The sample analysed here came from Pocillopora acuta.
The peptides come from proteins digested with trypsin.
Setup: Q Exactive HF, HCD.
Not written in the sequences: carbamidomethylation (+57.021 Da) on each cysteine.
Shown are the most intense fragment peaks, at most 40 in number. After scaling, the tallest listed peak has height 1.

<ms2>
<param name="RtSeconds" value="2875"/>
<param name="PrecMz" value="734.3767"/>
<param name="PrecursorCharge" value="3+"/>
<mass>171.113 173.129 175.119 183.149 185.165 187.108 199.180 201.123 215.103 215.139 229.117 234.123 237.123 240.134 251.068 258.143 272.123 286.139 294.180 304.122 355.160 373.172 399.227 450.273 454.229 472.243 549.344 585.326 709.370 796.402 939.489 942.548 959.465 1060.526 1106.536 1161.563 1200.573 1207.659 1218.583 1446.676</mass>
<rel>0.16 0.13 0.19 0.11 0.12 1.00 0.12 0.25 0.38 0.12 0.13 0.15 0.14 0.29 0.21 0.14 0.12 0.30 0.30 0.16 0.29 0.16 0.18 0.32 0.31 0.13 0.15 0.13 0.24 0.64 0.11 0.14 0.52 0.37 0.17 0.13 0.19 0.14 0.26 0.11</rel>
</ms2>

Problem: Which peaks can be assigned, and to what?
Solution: 294.180 = y2 +FK, 450.273 = y4 +GV, 549.344 = y5 +V, 709.370 = y6 +C, 796.402 = y7 +S, 959.465 = y8 +Y, 1060.526 = y9 +T, 1161.563 = y10 +T, 1218.583 = y11 +G, 1446.676 = y13 +DL, 215.103 = b2 +DV, 272.123 = b3 +G, 373.172 = b4 +T, 472.243 = b5 +V, 585.326 = b6 +I, 1200.573 = y11-H2O, 355.160 = b4-H2O, 454.229 = b5-H2O, 187.108 = a2, 171.113 = int(IG), 173.129 = int(TV-CO), 201.123 = int(TV), 229.117 = int(ID), 240.134 = int(VGT-H2O), 258.143 = int(VGT), 286.139 = int(GID), 399.227 = int(IGID)

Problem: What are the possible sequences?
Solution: DVGTVIGIDLGTTYSCVGVFK, very strong

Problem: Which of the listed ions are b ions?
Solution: b2, b3, b4, b5 and b6.

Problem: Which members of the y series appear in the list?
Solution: y2, y4, y5, y6, y7, y8, y9, y10, y11 and y13.

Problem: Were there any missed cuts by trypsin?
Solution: None present.

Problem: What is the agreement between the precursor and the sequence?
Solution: The calculated m/z equals 734.3768; accordingly, the error equals -0.1 ppm.